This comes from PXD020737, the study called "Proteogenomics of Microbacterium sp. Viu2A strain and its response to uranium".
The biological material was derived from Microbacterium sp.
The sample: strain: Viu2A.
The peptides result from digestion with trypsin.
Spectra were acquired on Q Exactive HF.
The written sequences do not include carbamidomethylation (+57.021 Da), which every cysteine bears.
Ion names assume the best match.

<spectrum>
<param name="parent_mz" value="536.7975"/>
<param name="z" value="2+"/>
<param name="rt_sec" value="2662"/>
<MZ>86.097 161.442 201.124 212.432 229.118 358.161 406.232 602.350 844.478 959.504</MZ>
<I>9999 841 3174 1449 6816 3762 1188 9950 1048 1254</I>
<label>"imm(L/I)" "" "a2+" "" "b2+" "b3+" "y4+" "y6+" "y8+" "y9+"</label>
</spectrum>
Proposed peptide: IDEIPVSATK
Est. probability: 0.99
Other candidates: none
PTMs: none
Chemical formula: C47H81N11O17
Monoisotopic mass: 1071.5812 Da
Mass error: -0.7 ppm
Share of listed intensity explained: 94%
Bonds covered: 5 of 9
Measured neutral mass: 1071.580 Da
Order not fixed by the main ion series: P5-V6, S7-K10